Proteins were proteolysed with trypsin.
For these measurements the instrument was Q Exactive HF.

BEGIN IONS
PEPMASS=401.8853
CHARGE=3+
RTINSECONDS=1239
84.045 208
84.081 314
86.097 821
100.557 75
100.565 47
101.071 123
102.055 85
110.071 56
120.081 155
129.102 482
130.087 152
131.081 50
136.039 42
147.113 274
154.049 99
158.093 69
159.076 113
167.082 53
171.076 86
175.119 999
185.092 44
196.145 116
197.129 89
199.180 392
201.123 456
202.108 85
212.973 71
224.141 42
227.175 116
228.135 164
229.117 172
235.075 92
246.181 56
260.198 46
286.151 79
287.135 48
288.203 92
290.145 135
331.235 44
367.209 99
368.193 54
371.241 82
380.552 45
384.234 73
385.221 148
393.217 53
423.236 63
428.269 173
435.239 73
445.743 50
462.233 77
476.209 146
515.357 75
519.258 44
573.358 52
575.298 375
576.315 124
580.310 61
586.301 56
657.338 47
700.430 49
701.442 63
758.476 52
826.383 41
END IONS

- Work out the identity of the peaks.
  y1 (147.113); y2 (246.181); y5 (573.358); y7 (758.476); y8++ (428.269); b2 (235.075); y1-H2O (129.102); y1-NH3 (130.087); b2-CH4SO (171.076); p-CH4SO+++ (380.552); K-NH3 immonium (84.081); L/I immonium (86.097)

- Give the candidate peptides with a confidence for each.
  SM(+15.99)NPGKLDVVK (confidence 99%)